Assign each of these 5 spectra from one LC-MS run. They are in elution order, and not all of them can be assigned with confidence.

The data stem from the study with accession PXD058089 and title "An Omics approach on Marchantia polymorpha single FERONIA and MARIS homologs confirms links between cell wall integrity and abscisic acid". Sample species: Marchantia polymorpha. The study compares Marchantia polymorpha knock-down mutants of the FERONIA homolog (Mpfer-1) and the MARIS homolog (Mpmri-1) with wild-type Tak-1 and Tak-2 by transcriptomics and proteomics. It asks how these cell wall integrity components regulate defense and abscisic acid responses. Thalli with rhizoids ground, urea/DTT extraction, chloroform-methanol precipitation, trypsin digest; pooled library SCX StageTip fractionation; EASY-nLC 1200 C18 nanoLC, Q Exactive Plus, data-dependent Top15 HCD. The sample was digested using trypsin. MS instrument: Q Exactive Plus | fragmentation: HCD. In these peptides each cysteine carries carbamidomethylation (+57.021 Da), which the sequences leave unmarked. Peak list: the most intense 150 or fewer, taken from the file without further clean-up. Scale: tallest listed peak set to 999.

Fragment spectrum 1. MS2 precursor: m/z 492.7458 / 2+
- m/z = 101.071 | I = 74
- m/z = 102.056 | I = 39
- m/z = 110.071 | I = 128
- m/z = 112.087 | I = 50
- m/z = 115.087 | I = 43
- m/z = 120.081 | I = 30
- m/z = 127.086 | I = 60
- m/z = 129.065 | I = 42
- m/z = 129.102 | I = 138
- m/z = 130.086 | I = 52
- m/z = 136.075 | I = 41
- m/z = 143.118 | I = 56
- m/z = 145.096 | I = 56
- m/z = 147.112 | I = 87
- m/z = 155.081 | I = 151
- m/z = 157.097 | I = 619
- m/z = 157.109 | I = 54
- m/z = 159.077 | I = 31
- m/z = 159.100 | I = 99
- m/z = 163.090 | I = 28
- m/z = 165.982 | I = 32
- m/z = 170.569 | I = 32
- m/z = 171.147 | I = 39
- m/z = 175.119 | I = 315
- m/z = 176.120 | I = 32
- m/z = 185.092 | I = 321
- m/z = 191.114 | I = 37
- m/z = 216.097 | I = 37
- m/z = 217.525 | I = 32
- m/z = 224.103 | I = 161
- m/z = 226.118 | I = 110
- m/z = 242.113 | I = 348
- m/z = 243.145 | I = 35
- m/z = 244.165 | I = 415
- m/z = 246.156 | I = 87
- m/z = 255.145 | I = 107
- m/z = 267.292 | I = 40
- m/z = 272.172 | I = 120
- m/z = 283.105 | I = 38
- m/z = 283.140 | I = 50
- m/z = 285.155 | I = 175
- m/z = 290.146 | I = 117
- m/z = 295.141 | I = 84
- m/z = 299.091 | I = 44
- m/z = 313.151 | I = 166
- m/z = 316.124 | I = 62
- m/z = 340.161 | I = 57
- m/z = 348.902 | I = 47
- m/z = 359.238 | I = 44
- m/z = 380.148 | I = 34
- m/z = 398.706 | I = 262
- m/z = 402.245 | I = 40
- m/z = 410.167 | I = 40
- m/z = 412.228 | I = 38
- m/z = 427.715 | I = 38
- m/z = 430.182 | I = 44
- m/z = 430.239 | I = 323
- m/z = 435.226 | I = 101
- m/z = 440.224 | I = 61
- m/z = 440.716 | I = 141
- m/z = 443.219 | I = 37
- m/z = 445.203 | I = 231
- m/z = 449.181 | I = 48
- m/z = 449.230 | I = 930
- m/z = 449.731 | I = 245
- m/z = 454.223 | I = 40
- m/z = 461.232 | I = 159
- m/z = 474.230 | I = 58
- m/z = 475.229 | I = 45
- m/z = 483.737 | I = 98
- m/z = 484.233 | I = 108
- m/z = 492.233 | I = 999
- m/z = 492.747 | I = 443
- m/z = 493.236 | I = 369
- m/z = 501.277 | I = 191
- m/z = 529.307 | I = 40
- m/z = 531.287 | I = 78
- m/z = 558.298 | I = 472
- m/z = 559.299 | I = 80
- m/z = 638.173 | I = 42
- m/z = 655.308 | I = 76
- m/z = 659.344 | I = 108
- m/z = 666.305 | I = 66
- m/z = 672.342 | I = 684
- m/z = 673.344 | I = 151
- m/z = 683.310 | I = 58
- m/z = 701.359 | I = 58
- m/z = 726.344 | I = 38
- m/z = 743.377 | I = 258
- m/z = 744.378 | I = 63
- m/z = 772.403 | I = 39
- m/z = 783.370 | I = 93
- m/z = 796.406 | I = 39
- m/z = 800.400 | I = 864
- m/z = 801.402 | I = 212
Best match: SPGANGAGTPR
Confidence in the match: 0.99
PTMs: none; Calculated mass: 983.4785 Da; Bonds covered: 9 of 10; Neutral mass: 983.477 Da
Identified fragments:
101.071 → internal GA-CO
112.087 → immonium R-NH3
127.086 → internal PG-CO
129.065 → internal GA
155.081 → internal PG
157.097 → a_2+
157.109 → y_1-H2O+
159.077 → internal GT
175.119 → y_1+
176.120 → y_1+ iso1
185.092 → b_2+
224.103 → b_3-H2O+
226.118 → internal PGA
242.113 → b_3+
255.145 → y_2-NH3+
272.172 → y_2+
285.155 → a_4+
295.141 → b_4-H2O+
313.151 → b_4+
340.161 → internal PGAN
410.167 → b_5-NH3+
412.228 → y_4-H2O+
430.239 → y_4+
440.224 → y_10-H2O++
440.716 → y_10-NH3++
449.230 → y_10++
449.731 → y_10++ iso1
483.737 → precursor-H2O++
484.233 → precursor-NH3++
492.747 → precursor++
501.277 → y_5+
558.298 → y_6+
559.299 → y_6+ iso1
655.308 → y_7-NH3+
672.342 → y_7+
673.344 → y_7+ iso1
743.377 → y_8+
744.378 → y_8+ iso1
783.370 → y_9-NH3+
800.400 → y_9+
801.402 → y_9+ iso1

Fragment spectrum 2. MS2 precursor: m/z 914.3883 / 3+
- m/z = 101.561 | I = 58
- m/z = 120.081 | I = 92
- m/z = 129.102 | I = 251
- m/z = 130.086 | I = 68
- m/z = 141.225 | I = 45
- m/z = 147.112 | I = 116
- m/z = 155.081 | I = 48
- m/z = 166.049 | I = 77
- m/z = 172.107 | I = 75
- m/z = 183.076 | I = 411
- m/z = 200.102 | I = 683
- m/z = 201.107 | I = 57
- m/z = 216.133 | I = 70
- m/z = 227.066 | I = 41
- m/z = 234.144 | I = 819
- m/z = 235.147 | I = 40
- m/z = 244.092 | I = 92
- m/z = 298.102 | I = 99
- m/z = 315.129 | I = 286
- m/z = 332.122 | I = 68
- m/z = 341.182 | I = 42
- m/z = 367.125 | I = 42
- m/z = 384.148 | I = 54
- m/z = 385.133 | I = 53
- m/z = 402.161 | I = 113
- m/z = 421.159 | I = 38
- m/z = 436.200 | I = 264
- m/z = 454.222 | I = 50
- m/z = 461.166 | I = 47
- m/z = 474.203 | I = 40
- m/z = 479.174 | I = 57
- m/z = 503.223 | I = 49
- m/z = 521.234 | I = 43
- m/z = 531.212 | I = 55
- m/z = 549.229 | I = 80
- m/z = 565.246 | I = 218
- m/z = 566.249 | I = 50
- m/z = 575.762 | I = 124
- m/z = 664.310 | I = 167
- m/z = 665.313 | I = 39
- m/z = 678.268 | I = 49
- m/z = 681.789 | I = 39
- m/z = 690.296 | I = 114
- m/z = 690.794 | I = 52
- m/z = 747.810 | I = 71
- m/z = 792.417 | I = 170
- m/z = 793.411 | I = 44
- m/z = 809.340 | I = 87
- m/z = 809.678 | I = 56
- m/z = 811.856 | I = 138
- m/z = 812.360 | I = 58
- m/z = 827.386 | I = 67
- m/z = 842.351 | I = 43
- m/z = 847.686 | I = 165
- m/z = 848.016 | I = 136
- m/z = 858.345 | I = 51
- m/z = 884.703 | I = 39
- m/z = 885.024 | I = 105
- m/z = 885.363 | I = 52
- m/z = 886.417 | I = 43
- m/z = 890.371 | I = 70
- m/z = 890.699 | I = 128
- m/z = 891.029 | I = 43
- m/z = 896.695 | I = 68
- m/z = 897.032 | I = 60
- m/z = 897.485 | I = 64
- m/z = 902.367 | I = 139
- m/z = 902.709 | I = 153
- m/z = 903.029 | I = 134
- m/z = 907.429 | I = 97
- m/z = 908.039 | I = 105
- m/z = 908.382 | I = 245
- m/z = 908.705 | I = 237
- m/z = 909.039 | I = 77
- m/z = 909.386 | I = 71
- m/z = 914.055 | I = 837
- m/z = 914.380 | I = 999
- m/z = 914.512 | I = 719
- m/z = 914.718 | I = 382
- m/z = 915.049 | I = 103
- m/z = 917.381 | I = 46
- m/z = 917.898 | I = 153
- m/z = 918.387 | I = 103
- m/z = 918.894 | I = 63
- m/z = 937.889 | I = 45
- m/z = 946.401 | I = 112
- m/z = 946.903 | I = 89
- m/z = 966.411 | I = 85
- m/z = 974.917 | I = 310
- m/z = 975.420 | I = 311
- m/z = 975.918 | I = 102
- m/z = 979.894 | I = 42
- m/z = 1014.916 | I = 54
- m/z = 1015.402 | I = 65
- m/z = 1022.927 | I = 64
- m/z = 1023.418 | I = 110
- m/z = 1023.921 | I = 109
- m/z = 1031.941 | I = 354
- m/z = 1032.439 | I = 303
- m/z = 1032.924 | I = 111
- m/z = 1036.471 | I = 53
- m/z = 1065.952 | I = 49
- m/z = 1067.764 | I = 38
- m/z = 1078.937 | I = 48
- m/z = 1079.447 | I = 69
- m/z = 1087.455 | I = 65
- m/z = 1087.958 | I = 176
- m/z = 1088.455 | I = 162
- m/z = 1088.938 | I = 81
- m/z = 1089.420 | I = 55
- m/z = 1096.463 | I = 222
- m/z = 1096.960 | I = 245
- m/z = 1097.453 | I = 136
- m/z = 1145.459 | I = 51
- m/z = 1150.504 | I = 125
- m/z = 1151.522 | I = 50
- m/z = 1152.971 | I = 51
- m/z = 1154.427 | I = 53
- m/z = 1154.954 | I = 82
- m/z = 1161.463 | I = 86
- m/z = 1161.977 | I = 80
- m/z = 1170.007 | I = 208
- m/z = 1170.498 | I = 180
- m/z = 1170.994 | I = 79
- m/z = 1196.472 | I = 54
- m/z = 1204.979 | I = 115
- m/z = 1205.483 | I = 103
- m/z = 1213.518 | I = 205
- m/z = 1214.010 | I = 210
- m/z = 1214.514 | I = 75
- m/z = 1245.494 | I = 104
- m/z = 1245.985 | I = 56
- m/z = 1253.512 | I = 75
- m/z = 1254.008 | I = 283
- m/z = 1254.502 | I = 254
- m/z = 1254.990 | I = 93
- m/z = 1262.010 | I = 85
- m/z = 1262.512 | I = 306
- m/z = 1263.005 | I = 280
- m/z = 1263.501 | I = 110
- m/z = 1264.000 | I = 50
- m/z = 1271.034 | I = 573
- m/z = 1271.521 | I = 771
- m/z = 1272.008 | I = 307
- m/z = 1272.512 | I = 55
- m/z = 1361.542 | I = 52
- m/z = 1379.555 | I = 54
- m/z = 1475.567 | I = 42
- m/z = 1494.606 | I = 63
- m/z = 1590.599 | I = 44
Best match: AQDSFENGGPDKDNDNEDKVESDSK at M+1
Confidence in the match: 0.99
PTMs: none; Calculated mass: 2739.1380 Da; Bonds covered: 22 of 24; Neutral mass: 2740.143 Da (M+1 peak)
Identified fragments:
120.081 → immonium F
129.102 → y_1-H2O+
130.086 → y_1-NH3+
147.112 → y_1+
155.081 → internal GP
172.107 → a_2+
183.076 → b_2-NH3+
200.102 → b_2+
201.107 → b_2+ iso1
216.133 → y_2-H2O+
234.144 → y_2+
235.147 → y_2+ iso1
244.092 → internal QD
298.102 → b_3-NH3+
315.129 → b_3+
341.182 → internal PDK
384.148 → b_4-H2O+
385.133 → b_4-NH3+
402.161 → b_4+
436.200 → y_4+
454.222 → y_8++
479.174 → internal DSFE
521.234 → a_5+
531.212 → b_5-H2O+
549.229 → b_5+
565.246 → y_5+
566.249 → y_5+ iso1
575.762 → y_10++
664.310 → y_6+
665.313 → y_6+ iso1
678.268 → b_6+
681.789 → y_12-NH3++
690.296 → y_12++
690.794 → y_12++ iso1
747.810 → y_13++
792.417 → y_7+
809.340 → y_22+++
809.678 → y_22+++ iso1
811.856 → y_14++
812.360 → y_14++ iso1
847.686 → y_23+++
848.016 → y_23+++ iso1
890.371 → y_24+++
890.699 → y_24+++ iso1
891.029 → y_24+++ iso2
907.429 → y_8+
908.039 → precursor-H2O+++
908.382 → precursor-NH3+++
914.055 → precursor+++
917.898 → y_16++
937.889 → y_17-NH3++
946.401 → y_17++
946.903 → y_17++ iso1
966.411 → y_18-NH3++
974.917 → y_18++
975.420 → y_18++ iso1
975.918 → y_18++ iso2
1022.927 → y_19-H2O++
1023.418 → y_19-NH3++
1023.921 → y_19-NH3++ iso1
1031.941 → y_19++
1032.439 → y_19++ iso1
1036.471 → y_9+
1079.447 → b_20-H2O++
1087.455 → y_20-H2O++
1087.958 → y_20-NH3++
1088.455 → y_20-NH3++ iso1
1096.463 → y_20++
1096.960 → y_20++ iso1
1097.453 → y_20++ iso2
1150.504 → y_10+
1152.971 → b_21++
1161.463 → y_21-NH3++
1170.007 → y_21++
1196.472 → b_22++
1204.979 → y_22-NH3++
1205.483 → y_22-NH3++ iso1
1213.518 → y_22++
1214.010 → y_22++ iso1
1214.514 → y_22++ iso2
1245.494 → b_23-NH3++
1245.985 → b_23-NH3++ iso1
1254.008 → b_23++
1254.502 → b_23++ iso1
1262.010 → y_23-H2O++
1262.512 → y_23-NH3++
1263.005 → y_23-NH3++ iso1
1263.501 → y_23-NH3++ iso2
1264.000 → y_23-NH3++ iso3
1271.034 → y_23++
1361.542 → b_13+
1494.606 → y_13+
1590.599 → b_15+

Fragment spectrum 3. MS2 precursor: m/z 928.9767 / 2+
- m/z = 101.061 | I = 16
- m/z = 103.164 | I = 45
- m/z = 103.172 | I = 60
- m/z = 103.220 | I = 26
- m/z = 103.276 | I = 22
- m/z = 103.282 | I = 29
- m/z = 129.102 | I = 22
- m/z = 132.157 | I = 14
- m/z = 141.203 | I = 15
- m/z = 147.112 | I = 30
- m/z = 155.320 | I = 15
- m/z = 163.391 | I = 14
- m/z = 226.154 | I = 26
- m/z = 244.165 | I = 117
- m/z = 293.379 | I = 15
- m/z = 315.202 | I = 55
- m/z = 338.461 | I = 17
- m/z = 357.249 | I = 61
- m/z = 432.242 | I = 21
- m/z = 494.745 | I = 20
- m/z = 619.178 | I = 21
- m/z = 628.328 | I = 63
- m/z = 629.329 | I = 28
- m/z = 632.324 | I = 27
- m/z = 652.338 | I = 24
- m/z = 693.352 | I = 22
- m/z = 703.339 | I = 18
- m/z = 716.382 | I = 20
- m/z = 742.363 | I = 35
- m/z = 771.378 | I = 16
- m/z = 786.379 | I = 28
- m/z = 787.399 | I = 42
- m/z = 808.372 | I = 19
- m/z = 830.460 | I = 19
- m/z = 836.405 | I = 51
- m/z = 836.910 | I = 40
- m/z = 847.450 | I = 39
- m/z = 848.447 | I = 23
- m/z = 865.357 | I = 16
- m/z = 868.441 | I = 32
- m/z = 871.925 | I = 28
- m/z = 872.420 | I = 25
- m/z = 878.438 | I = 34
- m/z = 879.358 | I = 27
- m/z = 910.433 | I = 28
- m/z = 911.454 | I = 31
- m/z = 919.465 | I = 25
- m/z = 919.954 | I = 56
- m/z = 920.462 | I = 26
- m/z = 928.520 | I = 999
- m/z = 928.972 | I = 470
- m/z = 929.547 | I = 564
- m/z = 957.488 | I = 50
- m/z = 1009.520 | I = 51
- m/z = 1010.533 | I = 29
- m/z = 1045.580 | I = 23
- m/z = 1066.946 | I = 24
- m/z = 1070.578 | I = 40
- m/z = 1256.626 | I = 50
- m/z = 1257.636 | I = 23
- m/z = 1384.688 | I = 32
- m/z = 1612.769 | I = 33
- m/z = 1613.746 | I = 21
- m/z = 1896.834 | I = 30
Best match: LAGTEQGELSKNPSEAPK at M+1
Confidence in the match: 0.99
PTMs: none; Calculated mass: 1854.9323 Da; Bonds covered: 11 of 17; Neutral mass: 1855.939 Da (M+1 peak)
Identified fragments:
129.102 → y_1-H2O+
147.112 → y_1+
226.154 → y_2-H2O+
244.165 → y_2+
315.202 → y_3+
628.328 → y_6+
629.329 → y_6+ iso1
742.363 → y_7+
771.378 → b_15++
836.405 → y_16++
836.910 → y_16++ iso1
871.925 → y_17++
872.420 → y_17++ iso1
919.465 → precursor-H2O++
919.954 → precursor-NH3++
920.462 → precursor-NH3++ iso1
957.488 → y_9+
1070.578 → y_10+
1256.626 → y_12+
1257.636 → y_12+ iso1
1384.688 → y_13+
1612.769 → b_16+

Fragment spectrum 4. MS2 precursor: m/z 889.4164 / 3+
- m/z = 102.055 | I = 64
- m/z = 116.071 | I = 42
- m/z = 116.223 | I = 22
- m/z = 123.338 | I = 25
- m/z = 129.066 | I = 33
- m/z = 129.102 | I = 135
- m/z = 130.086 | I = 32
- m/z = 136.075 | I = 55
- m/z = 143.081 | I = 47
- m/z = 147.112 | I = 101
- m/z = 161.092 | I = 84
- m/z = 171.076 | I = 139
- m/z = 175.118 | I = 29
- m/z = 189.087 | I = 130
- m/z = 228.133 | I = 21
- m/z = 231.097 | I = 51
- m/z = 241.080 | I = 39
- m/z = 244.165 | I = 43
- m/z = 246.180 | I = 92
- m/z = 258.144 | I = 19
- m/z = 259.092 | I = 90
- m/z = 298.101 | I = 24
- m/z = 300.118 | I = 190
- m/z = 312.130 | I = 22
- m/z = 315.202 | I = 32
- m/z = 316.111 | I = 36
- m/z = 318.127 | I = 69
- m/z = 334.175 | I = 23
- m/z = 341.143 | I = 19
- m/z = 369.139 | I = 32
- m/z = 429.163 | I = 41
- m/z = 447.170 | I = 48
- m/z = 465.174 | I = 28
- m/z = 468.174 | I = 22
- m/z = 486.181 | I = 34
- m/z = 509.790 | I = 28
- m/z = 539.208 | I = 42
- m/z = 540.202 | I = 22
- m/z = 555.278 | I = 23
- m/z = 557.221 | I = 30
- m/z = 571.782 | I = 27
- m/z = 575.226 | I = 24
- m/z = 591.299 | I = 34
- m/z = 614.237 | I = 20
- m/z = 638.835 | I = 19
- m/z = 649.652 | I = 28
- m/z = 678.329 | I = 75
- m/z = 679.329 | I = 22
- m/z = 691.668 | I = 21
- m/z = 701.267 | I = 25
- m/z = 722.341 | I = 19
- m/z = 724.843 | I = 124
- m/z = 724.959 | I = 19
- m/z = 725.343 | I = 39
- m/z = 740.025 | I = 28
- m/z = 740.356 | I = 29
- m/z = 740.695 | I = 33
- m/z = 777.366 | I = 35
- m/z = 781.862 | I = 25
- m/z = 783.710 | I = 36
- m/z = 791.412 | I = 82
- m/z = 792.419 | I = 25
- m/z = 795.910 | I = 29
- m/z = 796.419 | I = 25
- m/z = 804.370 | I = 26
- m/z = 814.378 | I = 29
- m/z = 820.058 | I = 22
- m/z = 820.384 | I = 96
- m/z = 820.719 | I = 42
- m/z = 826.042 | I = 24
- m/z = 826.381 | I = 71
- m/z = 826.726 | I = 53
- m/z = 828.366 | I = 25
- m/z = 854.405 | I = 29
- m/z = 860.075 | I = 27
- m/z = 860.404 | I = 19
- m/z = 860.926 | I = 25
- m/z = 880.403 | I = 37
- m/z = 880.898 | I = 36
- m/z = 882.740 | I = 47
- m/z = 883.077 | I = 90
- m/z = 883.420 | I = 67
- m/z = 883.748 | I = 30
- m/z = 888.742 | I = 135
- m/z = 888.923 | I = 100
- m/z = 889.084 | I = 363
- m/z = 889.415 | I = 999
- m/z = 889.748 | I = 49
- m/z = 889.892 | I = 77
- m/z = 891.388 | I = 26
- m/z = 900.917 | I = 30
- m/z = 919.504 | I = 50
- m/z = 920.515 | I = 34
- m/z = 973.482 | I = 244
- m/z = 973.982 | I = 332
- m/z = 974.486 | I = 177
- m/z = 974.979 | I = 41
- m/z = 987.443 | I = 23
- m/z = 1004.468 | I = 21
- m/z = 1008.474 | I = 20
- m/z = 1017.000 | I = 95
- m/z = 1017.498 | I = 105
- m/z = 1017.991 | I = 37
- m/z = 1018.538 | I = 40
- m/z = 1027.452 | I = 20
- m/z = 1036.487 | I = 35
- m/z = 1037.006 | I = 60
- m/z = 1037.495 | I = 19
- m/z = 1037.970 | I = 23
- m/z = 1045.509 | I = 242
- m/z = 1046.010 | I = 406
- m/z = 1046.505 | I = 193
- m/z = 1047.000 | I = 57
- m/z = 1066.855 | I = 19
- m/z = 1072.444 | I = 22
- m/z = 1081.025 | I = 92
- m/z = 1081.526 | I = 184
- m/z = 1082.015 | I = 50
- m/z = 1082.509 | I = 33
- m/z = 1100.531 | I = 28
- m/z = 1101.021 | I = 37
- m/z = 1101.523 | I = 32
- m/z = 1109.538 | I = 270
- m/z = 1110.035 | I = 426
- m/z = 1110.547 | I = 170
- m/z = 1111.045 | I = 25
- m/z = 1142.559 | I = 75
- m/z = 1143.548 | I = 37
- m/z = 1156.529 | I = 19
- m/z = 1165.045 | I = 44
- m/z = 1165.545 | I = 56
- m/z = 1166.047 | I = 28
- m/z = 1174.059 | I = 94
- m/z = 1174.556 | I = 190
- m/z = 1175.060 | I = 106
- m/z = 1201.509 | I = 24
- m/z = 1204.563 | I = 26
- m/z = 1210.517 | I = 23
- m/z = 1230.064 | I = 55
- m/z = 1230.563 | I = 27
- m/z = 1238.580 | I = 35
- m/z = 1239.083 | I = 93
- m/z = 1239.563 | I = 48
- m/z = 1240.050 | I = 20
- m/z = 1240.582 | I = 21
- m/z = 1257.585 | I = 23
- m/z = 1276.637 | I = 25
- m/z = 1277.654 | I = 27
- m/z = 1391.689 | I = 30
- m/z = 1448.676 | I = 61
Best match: STEEGAGSPEEAKDEEVKLSSEEVK at M+2
Confidence in the match: 0.99
PTMs: none; Calculated mass: 2663.2297 Da; Bonds covered: 17 of 24; Neutral mass: 2665.227 Da (M+2 peak)
Identified fragments:
102.055 → immonium E
129.066 → internal GA
129.102 → y_1-H2O+
130.086 → y_1-NH3+
147.112 → y_1+
161.092 → a_2+
171.076 → b_2-H2O+
189.087 → b_2+
231.097 → internal TE
241.080 → internal EE-H2O
246.180 → y_2+
259.092 → internal EE
298.101 → internal EEG-H2O
300.118 → b_3-H2O+
316.111 → internal EEG
318.127 → b_3+
429.163 → b_4-H2O+
447.170 → b_4+
486.181 → b_5-H2O+
509.790 → y_9++
555.278 → internal PEEAK
557.221 → b_6-H2O+
575.226 → b_6+
591.299 → y_5+
614.237 → b_7-H2O+
638.835 → y_11++
678.329 → y_6+
679.329 → y_6+ iso1
701.267 → b_8-H2O+
791.412 → y_7+
792.419 → y_7+ iso1
795.910 → y_14++
796.419 → y_14++ iso1
882.740 → precursor-H2O+++
883.077 → precursor-NH3+++
919.504 → y_8+
920.515 → y_8+ iso1
973.482 → y_17++
973.982 → y_17++ iso1
974.486 → y_17++ iso2
974.979 → y_17++ iso3
1017.000 → y_18++
1017.498 → y_18++ iso1
1045.509 → y_19++
1046.010 → y_19++ iso1
1046.505 → y_19++ iso2
1047.000 → y_19++ iso3
1081.025 → y_20++
1081.526 → y_20++ iso1
1100.531 → y_21-H2O++
1109.538 → y_21++
1110.035 → y_21++ iso1
1110.547 → y_21++ iso2
1111.045 → y_21++ iso3
1165.045 → y_22-H2O++
1165.545 → y_22-H2O++ iso1
1166.047 → y_22-H2O++ iso2
1174.059 → y_22++
1174.556 → y_22++ iso1
1175.060 → y_22++ iso2
1201.509 → b_23-NH3++
1230.064 → y_23-NH3++
1230.563 → y_23-NH3++ iso1
1238.580 → y_23++
1239.083 → y_23++ iso1
1391.689 → y_12+

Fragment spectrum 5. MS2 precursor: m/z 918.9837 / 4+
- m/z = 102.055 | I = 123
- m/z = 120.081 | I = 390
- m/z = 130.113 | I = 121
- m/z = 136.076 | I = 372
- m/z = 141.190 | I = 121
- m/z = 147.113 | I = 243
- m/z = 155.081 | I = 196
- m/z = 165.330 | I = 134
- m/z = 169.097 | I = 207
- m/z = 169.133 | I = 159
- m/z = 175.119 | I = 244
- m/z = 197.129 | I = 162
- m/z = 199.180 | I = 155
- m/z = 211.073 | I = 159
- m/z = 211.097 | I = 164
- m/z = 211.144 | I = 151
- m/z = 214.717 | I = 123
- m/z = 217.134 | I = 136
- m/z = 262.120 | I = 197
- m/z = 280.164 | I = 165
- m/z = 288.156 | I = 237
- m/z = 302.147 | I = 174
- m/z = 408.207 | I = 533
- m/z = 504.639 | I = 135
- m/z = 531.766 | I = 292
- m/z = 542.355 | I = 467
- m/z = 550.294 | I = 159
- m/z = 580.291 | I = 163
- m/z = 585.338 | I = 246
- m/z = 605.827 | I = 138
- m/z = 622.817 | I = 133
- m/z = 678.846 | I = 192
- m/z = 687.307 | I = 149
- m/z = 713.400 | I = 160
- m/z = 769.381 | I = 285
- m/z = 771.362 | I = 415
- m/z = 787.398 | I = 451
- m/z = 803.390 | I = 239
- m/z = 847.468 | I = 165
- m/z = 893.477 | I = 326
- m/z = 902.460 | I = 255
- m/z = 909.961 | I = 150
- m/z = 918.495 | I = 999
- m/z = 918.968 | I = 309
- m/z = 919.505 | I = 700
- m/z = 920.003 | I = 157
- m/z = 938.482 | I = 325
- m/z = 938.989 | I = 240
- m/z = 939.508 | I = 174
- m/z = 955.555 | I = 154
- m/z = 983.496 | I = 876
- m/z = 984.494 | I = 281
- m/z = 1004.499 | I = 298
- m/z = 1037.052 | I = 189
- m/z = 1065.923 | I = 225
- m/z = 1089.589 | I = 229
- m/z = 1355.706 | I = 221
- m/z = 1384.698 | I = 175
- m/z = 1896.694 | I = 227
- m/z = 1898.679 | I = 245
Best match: GPPFGSDIPPPPPVLMPVPGAGPLGPFVPAPPEVAM(ox)R at M+2
Confidence in the match: 0.55
Other possibilities: other (prob. 0.45)
Neutral mass: 3671.906 Da (M+2 peak)
Identified fragments:
102.055 → immonium E
120.081 → immonium F
155.081 → b_2+
175.119 → y_1+
302.147 → y_5-H2O++
408.207 → y_7++
585.338 → internal PPPPPV
771.362 → b_8+
938.482 → y_19++
938.989 → y_19++ iso1
983.496 → y_9+
984.494 → y_9+ iso1
1355.706 → b_14+